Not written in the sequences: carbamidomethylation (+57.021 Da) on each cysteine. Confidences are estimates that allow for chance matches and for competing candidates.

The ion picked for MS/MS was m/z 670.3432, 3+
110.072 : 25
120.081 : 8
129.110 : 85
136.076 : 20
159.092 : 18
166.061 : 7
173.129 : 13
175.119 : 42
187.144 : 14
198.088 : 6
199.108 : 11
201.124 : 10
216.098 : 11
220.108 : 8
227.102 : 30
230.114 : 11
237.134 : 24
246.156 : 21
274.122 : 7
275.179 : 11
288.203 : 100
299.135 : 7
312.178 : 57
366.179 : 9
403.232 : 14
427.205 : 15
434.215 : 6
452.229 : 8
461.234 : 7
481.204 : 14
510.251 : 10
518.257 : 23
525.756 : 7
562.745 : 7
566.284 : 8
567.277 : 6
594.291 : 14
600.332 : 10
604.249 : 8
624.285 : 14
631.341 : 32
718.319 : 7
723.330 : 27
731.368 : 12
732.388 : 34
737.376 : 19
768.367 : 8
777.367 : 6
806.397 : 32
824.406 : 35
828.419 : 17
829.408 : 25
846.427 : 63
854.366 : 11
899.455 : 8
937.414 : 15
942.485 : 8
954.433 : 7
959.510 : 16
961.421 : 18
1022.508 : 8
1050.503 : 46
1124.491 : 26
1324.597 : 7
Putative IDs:
#1 LCVHGGLSPEINTLDDIR 0.99
PTMs: only the fixed ones
Error: +1.5 ppm
Intensity explained: 56%
Backbone bonds with an ion: 13 of 17
Neutral mass: 2008.008 Da
Cleavage: one end was not made by the enzyme
Matched peaks: 288.203 -> y2+, 846.427 -> y7+, 1050.503 -> b10+, 175.119 -> y1+, 824.406 -> b8+, 732.388 -> y6+, 806.397 -> b8-H2O+, 631.341 -> y5+, 227.102 -> int. PE, 110.072 -> imm. H, 829.408 -> y7-NH3+, 237.134 -> int. VH, 518.257 -> y4+, 737.376 -> b7+, 828.419 -> y7-H2O+, 959.510 -> y8+, 403.232 -> y3+, 173.129 -> int. LS-CO, 199.108 -> int. PE-CO, 216.098 -> int. NT, 510.251 -> b4+, 201.124 -> int. LS, 452.229 -> b9-H2O++, 942.485 -> y8-NH3+, 1022.508 -> a10+, 525.756 -> b10++, 461.234 -> b9++, 274.122 -> b2+, 198.088 -> int. NT-H2O

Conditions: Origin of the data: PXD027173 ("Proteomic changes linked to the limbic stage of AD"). Sample: Homo sapiens. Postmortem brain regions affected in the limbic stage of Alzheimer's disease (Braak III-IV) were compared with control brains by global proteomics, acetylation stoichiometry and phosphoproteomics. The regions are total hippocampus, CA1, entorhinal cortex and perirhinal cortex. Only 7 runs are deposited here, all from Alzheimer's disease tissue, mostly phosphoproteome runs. Sample conditions: material: brain tissue, entorhinal cortex; clinical group: Alzheimer's disease (Braak stage III-IV); extract: NAS-d3 chemical acetylation, unenriched peptides (global proteome and acetylome). Proteolysis was carried out with trypsin. Spectra were acquired by HCD fragmentation; the instrument was Q Exactive HF.